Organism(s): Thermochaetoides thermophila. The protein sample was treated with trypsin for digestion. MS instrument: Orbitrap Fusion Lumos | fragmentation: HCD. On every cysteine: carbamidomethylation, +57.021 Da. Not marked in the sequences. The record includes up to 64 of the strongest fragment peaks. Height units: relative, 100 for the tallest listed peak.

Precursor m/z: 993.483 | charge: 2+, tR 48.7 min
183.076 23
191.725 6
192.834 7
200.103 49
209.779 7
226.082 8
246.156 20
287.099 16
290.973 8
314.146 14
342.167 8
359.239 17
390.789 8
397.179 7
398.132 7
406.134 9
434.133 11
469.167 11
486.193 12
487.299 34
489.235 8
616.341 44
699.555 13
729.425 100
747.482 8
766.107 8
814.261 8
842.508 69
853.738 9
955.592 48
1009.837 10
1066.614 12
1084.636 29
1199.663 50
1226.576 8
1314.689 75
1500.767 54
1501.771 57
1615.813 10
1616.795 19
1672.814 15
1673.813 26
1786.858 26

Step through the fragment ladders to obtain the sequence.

Precursor m/z 993.483 at 2+ works out to 1984.951 Da neutral mass.

y fragments, read from the C-terminus, starting with one water and one proton (19.018):
y2 246.156: +227.138 = maybe A + R, or L/I + N, or Q + V; order not shown
y3 359.239: +113.083 = L/I
y4 487.299: +128.060 = Q
y5 616.341: +129.042 = E
y6 729.425: +113.084 = L/I
y7 842.508: +113.083 = L/I
y8 955.592: +113.084 = L/I
y9 1084.636: +129.044 = E
y10 1199.663: +115.027 = D
y11 1314.689: +115.026 = D
y12 1500.767: +186.078 = W
y14 1672.814: +172.047 = maybe D + G; order not shown
y15 1786.858: +114.044 = N
From the final y ion to the full peptide (MH+): 199.10 = maybe A + Q; order not shown

b ladder, starting at 1.007 for a proton, read from the N-terminus:
b2 200.103: +199.096 = maybe A + Q; order not shown
b3 314.146: +114.043 = N
b5 486.193: +172.047 = maybe D + G; order not shown

Reading, N- to C-terminus: (199.096 Da)N(172.047 Da)WDDELLLEQL(227.138 Da) (unresolved stretches are given as masses). L stands for leucine or isoleucine, which have the same mass.

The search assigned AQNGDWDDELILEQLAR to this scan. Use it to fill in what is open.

Gap 199.096 -> AQ (199.096)
Gap 172.047 -> GD (172.048)
Gap 227.138 -> AR (227.138)
The whole peptide comes to 1984.949 Da, against 1984.951 measured.

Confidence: very strong
Labelled peaks:
246.16,y2
359.24,y3
487.30,y4
616.34,y5
729.43,y6
842.51,y7
955.59,y8
1084.64,y9
1199.66,y10
1314.69,y11
1500.77,y12
1672.81,y14
1786.86,y15
200.10,b2
314.15,b3
486.19,b5
183.08,b2-NH3
469.17,b5-NH3
287.10,internal NGD
1501.77,y12 isotope
1673.81,y14 isotope